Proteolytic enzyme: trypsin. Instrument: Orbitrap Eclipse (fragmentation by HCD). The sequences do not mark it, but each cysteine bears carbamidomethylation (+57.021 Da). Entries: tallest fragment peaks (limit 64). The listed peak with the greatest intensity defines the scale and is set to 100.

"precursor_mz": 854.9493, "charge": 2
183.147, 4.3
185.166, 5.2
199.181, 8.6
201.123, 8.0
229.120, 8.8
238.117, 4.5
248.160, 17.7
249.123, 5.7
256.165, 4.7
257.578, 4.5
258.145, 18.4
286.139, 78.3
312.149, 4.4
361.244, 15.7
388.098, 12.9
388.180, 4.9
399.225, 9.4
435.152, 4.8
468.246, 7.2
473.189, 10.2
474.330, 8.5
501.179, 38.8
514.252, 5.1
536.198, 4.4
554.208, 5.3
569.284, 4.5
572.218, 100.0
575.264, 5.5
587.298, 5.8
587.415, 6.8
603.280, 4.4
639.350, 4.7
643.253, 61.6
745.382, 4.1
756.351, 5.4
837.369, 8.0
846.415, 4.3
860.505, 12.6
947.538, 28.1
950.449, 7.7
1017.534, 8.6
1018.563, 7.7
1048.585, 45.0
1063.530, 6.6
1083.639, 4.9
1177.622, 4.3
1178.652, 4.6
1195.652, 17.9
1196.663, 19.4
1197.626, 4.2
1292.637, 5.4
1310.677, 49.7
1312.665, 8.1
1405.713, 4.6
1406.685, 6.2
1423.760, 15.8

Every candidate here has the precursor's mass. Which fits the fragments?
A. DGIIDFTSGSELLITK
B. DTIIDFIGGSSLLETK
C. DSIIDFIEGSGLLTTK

A, which is DGIIDFTSGSELLITK. Matched ions (b and y): 13 for A, 1 for B and 2 for C.

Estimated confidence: 99%
Peak labels: 248.160 (y2); 361.244 (y3); 474.330 (y4); 587.415 (y5); 860.505 (y8); 947.538 (y9); 1048.585 (y10); 1195.652 (y11); 1310.677 (y12); 1423.760 (y13); 286.139 (b3); 399.225 (b4); 514.252 (b5); 258.145 (a3); 249.123 (FT internal); 1196.663 (y11 M+1)